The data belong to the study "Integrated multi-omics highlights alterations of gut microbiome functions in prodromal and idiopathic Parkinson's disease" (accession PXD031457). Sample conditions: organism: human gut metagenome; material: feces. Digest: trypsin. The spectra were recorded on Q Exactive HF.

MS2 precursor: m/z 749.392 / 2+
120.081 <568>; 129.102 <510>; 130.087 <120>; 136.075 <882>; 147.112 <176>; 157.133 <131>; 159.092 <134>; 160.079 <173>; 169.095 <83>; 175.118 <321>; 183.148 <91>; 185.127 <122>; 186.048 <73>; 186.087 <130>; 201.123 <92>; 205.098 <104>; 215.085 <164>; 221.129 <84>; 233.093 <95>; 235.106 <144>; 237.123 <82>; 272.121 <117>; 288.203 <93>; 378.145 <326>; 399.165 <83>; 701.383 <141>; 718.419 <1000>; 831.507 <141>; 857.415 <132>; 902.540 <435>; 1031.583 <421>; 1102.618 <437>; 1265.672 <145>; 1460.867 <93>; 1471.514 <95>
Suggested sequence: MTYAEALPLYGLR
Reliability: 99%
Formula: C69H108N16O19S | Theoretical neutral mass: 1496.7697 Da | Measured neutral mass: 1496.769 Da | Specificity: one end was not made by the enzyme | Stretches of unproven order: M1-T2, P8-G11
Peak labels: immonium Y = 136.075, int(AL-CO) = 157.133, y1 = 175.118, int(AL) = 185.127, a2 = 205.098, b2-H2O = 215.085, b2 = 233.093, int(YA) = 235.106, int(AEA) = 272.121, y2 = 288.203, b3-H2O = 378.145, y6 = 718.419, y7 = 831.507, y8 = 902.540, y9 = 1031.583, y10 = 1102.618, y11 = 1265.672